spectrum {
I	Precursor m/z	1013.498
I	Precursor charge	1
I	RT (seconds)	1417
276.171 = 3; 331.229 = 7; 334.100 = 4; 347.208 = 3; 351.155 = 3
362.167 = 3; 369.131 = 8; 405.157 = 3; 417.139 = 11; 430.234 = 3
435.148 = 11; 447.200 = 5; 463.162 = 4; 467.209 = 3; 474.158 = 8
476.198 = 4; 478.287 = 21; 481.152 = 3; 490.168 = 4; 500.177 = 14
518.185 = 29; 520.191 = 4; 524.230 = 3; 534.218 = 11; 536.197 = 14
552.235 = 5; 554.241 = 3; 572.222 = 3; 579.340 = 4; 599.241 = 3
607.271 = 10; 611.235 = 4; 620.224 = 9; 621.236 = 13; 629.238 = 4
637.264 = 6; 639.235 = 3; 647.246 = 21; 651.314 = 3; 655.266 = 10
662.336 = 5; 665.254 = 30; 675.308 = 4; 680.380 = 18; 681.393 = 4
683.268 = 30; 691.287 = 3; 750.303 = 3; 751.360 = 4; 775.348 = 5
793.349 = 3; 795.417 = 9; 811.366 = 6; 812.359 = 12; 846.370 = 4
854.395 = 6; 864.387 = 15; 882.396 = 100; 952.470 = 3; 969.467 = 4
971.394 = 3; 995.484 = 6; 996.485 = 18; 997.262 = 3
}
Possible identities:
#1 MSDTTFKAL: 99%
PTMs: none
Cleavages seen: 7 of 8
Observed mass: 1012.491 Da
Stretches of unproven order: M1-S2
Fragment annotation: 276.171 (int. FK), 331.229 (y(3)), 334.100 (b(3)), 347.208 (int. FKA), 405.157 (int. SDTT), 417.139 (b(4)-H2O), 435.148 (b(4)), 478.287 (y(4)), 518.185 (b(5)-H2O), 536.197 (b(5)), 579.340 (y(5)), 655.266 (a(6)), 665.254 (b(6)-H2O), 680.380 (y(6)), 681.393 (y(6) isotope), 683.268 (b(6)), 793.349 (b(7)-H2O), 795.417 (y(7)), 811.366 (b(7)), 854.395 (a(8)), 864.387 (b(8)-H2O), 882.396 (b(8)), 995.484 (precursor-H2O), 996.485 (precursor-NH3)

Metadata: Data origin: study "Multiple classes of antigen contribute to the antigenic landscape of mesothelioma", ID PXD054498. organism=Homo sapiens. Sample conditions: material: pleural effusion cells; clinical group: epithelioid malignant pleural mesothelioma; extract: HLA class I peptides (W6/32 immunoprecipitation). Take into account that no protease digestion was applied to these peptides. Acquired on Bruker Daltonics timsTOF series.